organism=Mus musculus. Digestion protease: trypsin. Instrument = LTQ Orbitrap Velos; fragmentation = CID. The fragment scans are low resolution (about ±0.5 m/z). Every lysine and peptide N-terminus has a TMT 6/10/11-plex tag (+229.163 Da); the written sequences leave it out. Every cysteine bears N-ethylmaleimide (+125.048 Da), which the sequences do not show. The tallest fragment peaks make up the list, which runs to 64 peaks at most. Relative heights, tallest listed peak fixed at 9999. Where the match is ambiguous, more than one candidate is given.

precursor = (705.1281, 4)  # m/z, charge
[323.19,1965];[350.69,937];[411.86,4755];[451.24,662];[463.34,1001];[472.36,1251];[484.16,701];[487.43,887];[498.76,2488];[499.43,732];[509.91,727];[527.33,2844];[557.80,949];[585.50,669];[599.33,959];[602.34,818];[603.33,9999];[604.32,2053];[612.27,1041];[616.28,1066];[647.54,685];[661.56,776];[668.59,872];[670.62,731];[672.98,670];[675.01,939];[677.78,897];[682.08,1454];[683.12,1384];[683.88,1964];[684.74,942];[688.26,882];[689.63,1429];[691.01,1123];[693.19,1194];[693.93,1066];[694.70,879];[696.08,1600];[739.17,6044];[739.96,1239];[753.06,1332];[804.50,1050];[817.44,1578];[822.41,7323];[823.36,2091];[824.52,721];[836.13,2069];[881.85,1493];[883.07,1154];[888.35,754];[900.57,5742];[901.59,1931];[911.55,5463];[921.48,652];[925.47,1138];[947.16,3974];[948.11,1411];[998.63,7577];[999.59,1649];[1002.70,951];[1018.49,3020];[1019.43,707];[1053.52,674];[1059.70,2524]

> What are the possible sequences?
ELMPPQAGMEKEPVPLQHGDR, probability 99%

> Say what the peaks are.
- y4, 484.16
- y5, 612.27
- y7, 822.41
- y7^2, 411.86
- y8, 921.48
- y9, 1018.49
- y9^2, 509.91
- y11^2, 753.06
- y12^2, 817.44
- y14^2, 911.55
- y15^2, 947.16
- y17^2, 1059.70
- y18^3, 739.17
- b2, 472.36
- b3, 603.33
- b6, 925.47
- b8, 1053.52
- b11^2, 836.13
- b12^2, 900.57
- b14^2, 998.63
- y7-H2O, 804.50
- b3 M+1, 604.32
- y7 M+1, 823.36
- y9 M+1, 1019.43

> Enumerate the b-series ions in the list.
b2, b3, b6, b8, b11, b12 and b14.

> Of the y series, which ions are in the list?
y4, y5, y7, y8, y9, y11, y12, y14, y15, y17 and y18.

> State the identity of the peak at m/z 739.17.
The peak at m/z 739.17 belongs to y18^3, i.e. the last 18 residues (PPQAGMEKEPVPLQHGDR), charge 3+.

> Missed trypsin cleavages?
After K11; 1 in total.